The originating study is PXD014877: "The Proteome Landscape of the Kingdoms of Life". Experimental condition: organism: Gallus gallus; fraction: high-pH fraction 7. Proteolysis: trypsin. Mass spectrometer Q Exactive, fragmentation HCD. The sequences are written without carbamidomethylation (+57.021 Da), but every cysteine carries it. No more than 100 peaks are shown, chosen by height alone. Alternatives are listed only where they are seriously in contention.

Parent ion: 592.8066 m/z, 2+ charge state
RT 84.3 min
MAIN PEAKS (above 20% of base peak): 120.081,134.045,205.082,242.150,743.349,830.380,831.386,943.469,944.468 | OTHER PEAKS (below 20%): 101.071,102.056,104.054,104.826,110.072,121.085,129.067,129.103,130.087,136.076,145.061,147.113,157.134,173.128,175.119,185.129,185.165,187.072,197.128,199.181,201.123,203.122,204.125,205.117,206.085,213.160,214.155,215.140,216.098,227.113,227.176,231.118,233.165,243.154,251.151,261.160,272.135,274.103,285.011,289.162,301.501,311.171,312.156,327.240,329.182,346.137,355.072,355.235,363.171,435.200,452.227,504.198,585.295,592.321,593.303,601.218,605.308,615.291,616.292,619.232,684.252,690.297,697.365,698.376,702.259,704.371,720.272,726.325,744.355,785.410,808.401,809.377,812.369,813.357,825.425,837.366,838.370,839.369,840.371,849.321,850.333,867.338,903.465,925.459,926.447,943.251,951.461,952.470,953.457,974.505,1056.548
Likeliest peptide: GAILSQYYNR
Conf.: high, 90%
Other candidates: GAIISQYYNR, very low, 5%
The I/L forms fit the peaks equally well.
Mods: none; Molecular formula: C53H81N15O16; Calculated monoisotopic mass: 1183.5986 Da; Error: +0.1 ppm; Observed mass: 1183.599 Da
Annotated peaks for the leading candidate:
mz,ion
101.071,a2
129.067,b2
136.076,Imm-Y
157.134,int. AI-CO
173.128,int. LS-CO
175.119,y1
185.129,int. AI
199.181,int. IL-CO
201.123,int. LS
214.155,a3
216.098,int. SQ
227.176,int. IL
242.150,b3
243.154,b3 isotope
272.135,y2-NH3
289.162,y2
311.171,int. LSQ-H2O
327.240,a4
329.182,int. LSQ
355.235,b4
435.200,y3-NH3
452.227,y3
615.291,y4
616.292,y4 isotope
726.325,y5-NH3
743.349,y5
744.355,y5 isotope
812.369,y6-H2O
813.357,y6-NH3
830.380,y6
831.386,y6 isotope
925.459,y7-H2O
926.447,y7-NH3
943.469,y7
944.468,y7 isotope
1056.548,y8